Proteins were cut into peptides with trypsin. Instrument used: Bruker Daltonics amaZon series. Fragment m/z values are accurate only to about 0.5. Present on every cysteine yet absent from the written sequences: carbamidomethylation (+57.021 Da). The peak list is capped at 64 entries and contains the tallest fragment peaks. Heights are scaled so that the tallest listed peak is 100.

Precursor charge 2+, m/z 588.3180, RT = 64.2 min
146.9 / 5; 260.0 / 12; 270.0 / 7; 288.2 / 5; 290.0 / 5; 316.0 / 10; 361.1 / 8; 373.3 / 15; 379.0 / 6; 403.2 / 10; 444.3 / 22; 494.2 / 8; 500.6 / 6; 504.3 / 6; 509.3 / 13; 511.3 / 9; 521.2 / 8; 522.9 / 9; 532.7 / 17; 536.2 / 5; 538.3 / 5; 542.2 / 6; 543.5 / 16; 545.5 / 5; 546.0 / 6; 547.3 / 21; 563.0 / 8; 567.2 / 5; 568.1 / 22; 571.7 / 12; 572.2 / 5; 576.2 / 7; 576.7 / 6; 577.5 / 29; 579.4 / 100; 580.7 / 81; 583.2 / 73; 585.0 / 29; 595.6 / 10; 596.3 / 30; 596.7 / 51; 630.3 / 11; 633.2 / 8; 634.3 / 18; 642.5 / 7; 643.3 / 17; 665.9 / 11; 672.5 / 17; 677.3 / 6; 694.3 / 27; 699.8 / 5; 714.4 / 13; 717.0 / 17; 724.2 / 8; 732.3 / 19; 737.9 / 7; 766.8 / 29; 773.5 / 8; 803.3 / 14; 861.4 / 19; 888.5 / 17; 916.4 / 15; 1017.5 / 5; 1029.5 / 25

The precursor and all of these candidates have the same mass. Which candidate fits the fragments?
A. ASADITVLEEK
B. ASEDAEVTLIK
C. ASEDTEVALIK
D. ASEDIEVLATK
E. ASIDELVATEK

Answer: C

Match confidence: secure
Peak identities: 373.3: y3 | 444.3: y4 | 543.5: y5 | 672.5: y6 | 773.5: y7 | 888.5: y8 | 1017.5: y9 | 509.3: y9(2+) | 288.2: b3 | 403.2: b4 | 504.3: b5 | 633.2: b6 | 732.3: b7 | 803.3: b8 | 916.4: b9 | 1029.5: b10 | 270.0: b3-H2O | 714.4: b7-H2O | 260.0: a3 or y2 | 579.4: parent-H2O(2+)